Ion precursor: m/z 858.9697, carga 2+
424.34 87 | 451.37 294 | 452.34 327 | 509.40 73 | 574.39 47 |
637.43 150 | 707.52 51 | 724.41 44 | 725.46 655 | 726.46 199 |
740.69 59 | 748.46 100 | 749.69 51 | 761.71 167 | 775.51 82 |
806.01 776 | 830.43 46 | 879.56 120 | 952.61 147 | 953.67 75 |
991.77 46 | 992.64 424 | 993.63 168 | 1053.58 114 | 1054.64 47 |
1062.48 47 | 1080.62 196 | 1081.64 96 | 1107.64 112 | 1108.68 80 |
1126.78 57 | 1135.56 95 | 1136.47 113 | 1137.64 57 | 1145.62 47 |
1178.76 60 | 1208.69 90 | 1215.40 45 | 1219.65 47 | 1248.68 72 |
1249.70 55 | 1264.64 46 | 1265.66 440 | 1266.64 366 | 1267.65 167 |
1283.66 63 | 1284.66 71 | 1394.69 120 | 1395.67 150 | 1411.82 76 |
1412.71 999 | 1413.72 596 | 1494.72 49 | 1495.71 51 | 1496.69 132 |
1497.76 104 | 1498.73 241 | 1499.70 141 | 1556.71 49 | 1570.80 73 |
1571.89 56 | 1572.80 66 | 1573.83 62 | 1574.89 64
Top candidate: [+304.2054]-FGTDLNQGEK[+304.2054] [99%]
Theoretical neutral mass: 1715.9304 Da
Error: -3.2 ppm
Explained intensity: 40%
Bonds covered: 9 of 9
Neutral mass: 1715.925 Da
Residues the ladder does not order: none
Annotated peaks:
a1: 424.34
y1: 451.37
b1: 452.34
b2: 509.40
y3: 637.43
b4-H2O: 707.52
b4: 725.46
b4 iso1: 726.46
y4-NH3: 748.46
y5: 879.56
b6: 952.61
b6 iso1: 953.67
y6: 992.64
y6 iso1: 993.63
b7: 1080.62
b7 iso1: 1081.64
y7: 1107.64
y7 iso1: 1108.68
b8: 1137.64
y8: 1208.69
y9: 1265.66

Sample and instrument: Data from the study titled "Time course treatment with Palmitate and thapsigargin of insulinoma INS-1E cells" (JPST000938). The sample was taken from Rattus rattus. Sample details: material: INS-1E insulinoma cells; strain: INS-1E. The peptides result from digestion with trypsin. Mass spectrometer: LTQ Orbitrap Velos. Fragmentation method: CID. Fragments were measured at unit resolution, so match them within 0.5 m/z.